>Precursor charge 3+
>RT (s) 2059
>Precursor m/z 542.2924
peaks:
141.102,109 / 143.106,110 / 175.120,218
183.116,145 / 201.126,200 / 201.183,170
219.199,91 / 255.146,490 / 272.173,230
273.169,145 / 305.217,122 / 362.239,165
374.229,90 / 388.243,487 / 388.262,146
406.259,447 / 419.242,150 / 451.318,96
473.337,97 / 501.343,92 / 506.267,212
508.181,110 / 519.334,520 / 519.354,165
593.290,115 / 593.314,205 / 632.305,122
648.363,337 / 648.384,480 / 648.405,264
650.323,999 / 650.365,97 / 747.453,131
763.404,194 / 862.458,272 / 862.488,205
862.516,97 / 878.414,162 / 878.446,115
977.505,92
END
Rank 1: [iTRAQ8plex]-TIEVDLGSSFPR (firm)
Formula: C65[13C]7H117N18[15N]O23
Theoretical neutral mass: 1623.8775 Da
Explained intensity: 52%
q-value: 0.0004
Measured neutral mass: 1623.855 Da
Order not shown by the fragments: none
Identified fragments:
650.32 y6
255.15 y2-NH3
648.38 b3
406.26 b1
272.17 y2
175.12 y1
506.27 y4
862.49 b5
593.31 y5
763.40 y7
519.35 b2
419.24 y3
747.45 b4
632.31 y6-H2O
878.45 y8
501.34 b2-H2O
977.51 y9

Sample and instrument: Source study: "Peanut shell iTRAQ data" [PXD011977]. The sample under study is from Arachis hypogaea. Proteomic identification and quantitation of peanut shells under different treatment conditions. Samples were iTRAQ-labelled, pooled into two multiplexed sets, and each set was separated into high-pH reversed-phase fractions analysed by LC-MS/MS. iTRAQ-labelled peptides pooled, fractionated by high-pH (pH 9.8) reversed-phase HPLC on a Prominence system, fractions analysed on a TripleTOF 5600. Recorded for this sample: run type: fraction series; material: shell; extract: high-pH reversed-phase peptide fraction; itraq channels: mixed treatment conditions. The digestion used trypsin. Spectrometer: TripleTOF 5600.